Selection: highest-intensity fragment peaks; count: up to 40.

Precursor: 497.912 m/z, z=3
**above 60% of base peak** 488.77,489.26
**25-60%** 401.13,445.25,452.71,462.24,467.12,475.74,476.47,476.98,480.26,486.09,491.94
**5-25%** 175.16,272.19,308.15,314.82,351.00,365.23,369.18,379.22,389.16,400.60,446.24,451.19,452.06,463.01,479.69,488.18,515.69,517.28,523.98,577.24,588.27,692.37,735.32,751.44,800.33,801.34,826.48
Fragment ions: 175.16 = y1; 314.82 = b3^2; 379.22 = b4^2; 452.71 = b5^2; 488.18 = b6^2; 491.94 = prec-18^3; 517.28 = y5; 523.98 = b7^2; 588.27 = y6; 735.32 = y7
Leading candidate: (tmtpro)-HADEM(ox)AAAAER, probability 99%
Chemical formula: C54[13C]7H99N17[15N]2O22S; Matched intensity: 19%; Bond coverage: 6 of 10; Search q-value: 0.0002; Organism: Streptomyces formicae; Order not fixed by the main ion series: H1-D3, A8-E10

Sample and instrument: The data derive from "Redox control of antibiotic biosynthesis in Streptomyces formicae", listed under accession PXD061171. The sample was taken from Streptomyces formicae. Conditions of this sample: material: whole-cell biomass; medium: SFM agar; time: 5 days growth. Proteins were proteolysed with trypsin. Fragment spectra were generated by CID and measured on Orbitrap Eclipse. Expect fragment mass errors of up to 0.5 m/z.